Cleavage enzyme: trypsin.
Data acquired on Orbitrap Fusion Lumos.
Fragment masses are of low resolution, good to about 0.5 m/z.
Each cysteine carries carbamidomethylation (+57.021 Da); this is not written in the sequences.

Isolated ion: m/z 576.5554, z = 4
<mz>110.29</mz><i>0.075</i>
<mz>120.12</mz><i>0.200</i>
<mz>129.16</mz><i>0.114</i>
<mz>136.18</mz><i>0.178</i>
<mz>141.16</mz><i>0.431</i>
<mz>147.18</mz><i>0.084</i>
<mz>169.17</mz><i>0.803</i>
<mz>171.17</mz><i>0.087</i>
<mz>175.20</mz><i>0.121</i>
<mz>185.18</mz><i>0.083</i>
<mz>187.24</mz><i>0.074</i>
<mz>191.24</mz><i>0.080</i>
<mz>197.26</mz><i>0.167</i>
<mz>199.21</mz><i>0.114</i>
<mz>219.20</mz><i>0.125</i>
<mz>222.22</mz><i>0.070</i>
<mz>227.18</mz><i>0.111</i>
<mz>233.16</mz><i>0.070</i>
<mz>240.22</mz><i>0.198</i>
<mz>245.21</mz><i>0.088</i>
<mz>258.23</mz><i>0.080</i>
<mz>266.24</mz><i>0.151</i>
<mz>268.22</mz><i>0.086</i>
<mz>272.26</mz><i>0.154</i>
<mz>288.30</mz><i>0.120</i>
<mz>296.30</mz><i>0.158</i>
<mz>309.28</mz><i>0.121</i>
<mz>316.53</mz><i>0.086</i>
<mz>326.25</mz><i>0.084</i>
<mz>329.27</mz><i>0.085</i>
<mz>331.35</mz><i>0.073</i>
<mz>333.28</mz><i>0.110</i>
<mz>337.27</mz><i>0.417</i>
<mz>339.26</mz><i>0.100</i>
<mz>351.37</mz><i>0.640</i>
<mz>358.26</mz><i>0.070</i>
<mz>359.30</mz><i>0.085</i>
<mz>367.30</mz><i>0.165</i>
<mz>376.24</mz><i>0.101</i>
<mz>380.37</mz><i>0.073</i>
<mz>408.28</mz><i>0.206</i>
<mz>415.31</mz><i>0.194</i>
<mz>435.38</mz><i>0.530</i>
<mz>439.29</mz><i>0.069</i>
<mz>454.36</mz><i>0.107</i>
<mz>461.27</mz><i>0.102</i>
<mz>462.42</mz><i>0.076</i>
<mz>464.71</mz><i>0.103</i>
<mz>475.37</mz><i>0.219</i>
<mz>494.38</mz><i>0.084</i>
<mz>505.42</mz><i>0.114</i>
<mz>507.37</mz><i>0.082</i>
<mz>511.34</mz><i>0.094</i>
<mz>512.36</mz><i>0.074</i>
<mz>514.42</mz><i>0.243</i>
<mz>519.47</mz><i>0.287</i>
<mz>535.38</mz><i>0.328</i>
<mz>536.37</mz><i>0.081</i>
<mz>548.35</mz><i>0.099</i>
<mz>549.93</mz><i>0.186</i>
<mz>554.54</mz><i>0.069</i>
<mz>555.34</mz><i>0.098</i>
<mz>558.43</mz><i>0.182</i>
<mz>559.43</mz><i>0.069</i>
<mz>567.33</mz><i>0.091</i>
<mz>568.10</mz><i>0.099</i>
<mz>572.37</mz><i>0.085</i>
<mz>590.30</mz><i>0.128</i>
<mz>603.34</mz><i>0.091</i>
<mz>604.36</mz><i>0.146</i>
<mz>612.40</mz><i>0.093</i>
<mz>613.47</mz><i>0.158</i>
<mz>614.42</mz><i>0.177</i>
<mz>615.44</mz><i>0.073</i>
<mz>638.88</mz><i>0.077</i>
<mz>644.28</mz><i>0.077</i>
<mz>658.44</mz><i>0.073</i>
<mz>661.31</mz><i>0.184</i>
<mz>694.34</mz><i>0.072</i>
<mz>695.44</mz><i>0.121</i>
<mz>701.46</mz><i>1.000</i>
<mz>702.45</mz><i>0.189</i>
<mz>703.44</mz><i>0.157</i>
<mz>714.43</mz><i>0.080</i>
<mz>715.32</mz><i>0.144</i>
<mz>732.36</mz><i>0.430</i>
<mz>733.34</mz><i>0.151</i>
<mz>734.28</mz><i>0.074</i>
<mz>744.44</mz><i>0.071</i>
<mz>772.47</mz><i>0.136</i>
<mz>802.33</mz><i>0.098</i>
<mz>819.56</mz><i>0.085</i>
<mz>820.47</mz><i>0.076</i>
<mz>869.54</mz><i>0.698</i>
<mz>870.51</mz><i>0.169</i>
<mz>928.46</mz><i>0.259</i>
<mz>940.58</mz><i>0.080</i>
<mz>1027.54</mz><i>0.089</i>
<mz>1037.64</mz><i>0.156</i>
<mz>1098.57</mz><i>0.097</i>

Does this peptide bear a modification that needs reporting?
Negative.

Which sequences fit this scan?
FGQQEAAPVVAPAPAPAPEVQTK (0.99)

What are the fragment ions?
120.12: Imm-F
129.16: y1-H2O
147.18: y1
187.24: b2-H2O
333.28: b3
351.37: y6^2+
358.26: y3-H2O
376.24: y3
435.38: y8^2+
461.27: b4
475.37: y4
519.47: y10^2+
549.93: b11^2+
590.30: b5
603.34: y12^2+
604.36: y5
638.88: y13^2+
644.28: b6-NH3
661.31: b6
701.46: y6
702.45: y6 isotope
715.32: b7-NH3
732.36: b7
733.34: b7 isotope
772.47: y7
869.54: y8
870.51: y8 isotope
928.46: b9
940.58: y9
1027.54: b10
1037.64: y10
1098.57: b11

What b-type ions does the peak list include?
b3, b4, b5, b6, b7, b9, b10 and b11.